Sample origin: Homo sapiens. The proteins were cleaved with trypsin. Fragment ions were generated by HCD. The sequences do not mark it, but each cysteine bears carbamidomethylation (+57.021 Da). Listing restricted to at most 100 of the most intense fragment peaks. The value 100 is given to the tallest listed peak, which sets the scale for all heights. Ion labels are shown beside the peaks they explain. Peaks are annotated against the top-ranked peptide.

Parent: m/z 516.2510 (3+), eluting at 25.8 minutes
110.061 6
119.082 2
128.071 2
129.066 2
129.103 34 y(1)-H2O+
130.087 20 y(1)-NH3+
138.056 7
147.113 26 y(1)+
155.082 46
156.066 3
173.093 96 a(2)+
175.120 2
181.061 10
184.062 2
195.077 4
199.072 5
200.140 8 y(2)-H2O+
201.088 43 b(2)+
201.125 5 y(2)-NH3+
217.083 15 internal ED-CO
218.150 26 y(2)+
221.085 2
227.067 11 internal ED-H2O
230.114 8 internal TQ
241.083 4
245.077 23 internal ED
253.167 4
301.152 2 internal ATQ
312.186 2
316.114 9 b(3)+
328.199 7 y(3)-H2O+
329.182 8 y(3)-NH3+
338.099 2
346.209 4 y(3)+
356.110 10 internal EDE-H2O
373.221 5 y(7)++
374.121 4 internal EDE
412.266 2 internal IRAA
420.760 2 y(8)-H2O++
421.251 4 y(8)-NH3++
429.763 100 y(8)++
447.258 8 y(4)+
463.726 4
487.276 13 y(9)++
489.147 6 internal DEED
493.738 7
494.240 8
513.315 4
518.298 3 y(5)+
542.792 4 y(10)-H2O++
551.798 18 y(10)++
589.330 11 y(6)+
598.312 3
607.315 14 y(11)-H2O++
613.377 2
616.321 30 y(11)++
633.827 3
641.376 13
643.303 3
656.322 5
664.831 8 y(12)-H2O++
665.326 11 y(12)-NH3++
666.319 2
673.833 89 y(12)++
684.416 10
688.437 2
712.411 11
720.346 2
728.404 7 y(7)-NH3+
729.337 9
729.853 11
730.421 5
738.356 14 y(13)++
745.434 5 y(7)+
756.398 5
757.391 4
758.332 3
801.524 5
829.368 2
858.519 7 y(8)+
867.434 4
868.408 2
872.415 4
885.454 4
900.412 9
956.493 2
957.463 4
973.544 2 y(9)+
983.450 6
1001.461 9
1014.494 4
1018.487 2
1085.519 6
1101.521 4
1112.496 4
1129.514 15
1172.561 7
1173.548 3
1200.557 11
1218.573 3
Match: AEDEEDIRAATQAK - confident, 99%
PTMs: none; Calculated mass: 1545.7271 Da; Cleavages seen: 13 of 13; Source protein: Helicase SRCAP (SRCAP, Q6ZRS2); Position in protein: 2248-2261; Species: Homo sapiens; Measured neutral mass: 1545.731 Da; Order not fixed by the main ion series: none